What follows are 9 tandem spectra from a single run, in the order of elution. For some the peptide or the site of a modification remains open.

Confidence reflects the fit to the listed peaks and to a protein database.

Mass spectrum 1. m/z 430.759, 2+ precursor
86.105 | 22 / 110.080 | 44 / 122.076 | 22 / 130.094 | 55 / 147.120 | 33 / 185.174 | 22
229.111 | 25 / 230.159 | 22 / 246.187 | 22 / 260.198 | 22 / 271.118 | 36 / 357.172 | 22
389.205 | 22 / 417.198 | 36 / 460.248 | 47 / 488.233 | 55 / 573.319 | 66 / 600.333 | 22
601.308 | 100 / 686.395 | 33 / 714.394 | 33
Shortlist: {"MREAIIK": 0.30, "RPSM[+15.9949]LLK": 0.05, "other": 0.65}
Another sequence also explains some of the peaks.
Observed mass: 859.503 Da
Annotation under the best match: 260.198 [y2+]; 417.198 [b3+]; 488.233 [b4+]; 601.308 [b5+]; 714.394 [b6+]; 271.118 [b2-NH3+]; 573.319 [a5+]

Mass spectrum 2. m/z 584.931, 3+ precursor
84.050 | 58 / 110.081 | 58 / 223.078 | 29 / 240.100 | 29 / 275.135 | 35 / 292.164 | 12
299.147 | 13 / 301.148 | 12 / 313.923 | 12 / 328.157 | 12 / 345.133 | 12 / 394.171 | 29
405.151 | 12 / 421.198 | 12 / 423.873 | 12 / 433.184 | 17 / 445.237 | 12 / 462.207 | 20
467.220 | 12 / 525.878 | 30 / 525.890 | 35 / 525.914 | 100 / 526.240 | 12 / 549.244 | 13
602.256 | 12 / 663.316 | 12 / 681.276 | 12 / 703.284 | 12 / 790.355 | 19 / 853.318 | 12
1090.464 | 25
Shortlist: unidentified
Observed mass: 1751.771 Da

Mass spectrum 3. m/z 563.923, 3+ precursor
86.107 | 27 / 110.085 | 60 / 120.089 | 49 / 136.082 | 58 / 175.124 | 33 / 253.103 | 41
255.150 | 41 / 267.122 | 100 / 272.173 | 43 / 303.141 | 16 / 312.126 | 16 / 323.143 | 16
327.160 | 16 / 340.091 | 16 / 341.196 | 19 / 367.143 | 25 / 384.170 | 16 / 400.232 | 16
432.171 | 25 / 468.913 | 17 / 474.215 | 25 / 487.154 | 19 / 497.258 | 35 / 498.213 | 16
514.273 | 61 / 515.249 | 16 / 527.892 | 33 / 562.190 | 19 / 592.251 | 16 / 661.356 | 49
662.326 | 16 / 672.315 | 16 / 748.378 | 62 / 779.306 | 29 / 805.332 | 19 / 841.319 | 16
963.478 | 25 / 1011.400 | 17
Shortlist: unidentified
Observed mass: 1688.747 Da

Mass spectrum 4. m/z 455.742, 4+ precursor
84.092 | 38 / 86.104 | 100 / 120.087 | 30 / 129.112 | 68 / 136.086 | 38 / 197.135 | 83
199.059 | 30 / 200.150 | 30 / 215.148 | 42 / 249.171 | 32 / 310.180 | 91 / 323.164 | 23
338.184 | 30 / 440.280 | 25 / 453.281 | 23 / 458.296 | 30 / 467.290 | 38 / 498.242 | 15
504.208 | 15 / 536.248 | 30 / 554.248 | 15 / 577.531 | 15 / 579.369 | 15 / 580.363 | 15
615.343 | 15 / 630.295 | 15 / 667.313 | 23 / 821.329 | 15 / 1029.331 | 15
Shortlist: no peptide assigned
Observed mass: 1818.939 Da

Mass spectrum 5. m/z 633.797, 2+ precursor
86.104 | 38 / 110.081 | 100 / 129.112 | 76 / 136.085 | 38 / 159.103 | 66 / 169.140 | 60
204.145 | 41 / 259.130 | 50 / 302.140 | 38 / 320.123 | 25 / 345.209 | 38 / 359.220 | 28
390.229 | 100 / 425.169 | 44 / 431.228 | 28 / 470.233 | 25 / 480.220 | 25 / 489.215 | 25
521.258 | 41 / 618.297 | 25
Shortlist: unknown
Observed mass: 1265.579 Da

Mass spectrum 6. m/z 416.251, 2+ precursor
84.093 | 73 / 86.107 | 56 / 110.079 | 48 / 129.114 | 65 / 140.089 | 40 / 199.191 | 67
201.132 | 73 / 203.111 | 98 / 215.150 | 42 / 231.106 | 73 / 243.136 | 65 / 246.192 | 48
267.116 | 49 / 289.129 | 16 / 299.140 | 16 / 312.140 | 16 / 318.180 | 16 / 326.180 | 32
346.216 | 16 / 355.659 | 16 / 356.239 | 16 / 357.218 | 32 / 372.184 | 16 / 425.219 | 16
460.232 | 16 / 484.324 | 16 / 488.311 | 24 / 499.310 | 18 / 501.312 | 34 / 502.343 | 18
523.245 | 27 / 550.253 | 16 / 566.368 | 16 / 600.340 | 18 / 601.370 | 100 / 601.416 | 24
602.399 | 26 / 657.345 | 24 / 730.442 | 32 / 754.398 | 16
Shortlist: none found
Observed mass: 830.487 Da

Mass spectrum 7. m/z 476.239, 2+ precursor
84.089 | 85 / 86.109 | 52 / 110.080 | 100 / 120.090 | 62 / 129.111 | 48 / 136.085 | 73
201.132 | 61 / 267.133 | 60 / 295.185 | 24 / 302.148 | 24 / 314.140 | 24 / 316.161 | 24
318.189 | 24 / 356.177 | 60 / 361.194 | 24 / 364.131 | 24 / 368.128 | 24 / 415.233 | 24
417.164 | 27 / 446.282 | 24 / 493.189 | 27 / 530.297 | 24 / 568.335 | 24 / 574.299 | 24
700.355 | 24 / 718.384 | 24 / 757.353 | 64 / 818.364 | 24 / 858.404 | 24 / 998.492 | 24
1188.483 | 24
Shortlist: unknown
Observed mass: 950.463 Da

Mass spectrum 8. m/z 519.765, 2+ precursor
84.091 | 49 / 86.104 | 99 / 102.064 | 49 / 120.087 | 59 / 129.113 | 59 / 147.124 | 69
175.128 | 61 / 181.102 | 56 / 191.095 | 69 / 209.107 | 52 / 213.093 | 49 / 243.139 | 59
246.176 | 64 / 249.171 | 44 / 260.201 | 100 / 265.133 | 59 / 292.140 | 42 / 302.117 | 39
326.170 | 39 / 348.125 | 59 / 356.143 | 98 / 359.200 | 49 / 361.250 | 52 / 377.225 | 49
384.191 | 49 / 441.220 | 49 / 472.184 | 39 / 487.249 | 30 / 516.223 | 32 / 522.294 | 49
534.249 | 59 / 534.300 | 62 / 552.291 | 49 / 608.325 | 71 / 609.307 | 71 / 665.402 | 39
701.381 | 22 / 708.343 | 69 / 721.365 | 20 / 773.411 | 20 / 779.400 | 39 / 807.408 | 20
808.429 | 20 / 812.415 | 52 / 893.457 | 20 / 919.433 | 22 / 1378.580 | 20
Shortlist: none found
Observed mass: 1037.515 Da

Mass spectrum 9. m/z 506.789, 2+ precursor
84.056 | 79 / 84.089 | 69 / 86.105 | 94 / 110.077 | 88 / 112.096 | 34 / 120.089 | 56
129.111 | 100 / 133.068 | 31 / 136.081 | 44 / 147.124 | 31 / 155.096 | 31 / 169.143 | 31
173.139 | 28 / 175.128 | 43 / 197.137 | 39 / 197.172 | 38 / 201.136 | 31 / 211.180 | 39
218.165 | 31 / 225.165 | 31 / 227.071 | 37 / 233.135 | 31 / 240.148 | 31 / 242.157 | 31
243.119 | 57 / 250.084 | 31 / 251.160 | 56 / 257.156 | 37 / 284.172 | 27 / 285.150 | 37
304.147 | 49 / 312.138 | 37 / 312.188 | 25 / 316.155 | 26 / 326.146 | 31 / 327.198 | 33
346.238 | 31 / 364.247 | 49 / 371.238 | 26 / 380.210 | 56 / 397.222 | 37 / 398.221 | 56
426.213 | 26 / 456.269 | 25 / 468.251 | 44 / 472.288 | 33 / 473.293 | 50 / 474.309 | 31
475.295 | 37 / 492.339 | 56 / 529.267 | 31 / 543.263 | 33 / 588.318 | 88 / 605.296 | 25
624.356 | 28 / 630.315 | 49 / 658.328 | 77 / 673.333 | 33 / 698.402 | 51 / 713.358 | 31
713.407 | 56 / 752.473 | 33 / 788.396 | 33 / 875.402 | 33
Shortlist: unidentified
Observed mass: 1011.563 Da

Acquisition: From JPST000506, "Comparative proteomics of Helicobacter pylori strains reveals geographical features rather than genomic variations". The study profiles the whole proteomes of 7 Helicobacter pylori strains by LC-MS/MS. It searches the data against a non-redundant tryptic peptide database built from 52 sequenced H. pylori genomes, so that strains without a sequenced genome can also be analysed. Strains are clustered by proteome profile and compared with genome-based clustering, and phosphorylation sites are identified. Experimental condition: organism: Helicobacter pylori. Peptides were produced with trypsin as the protease.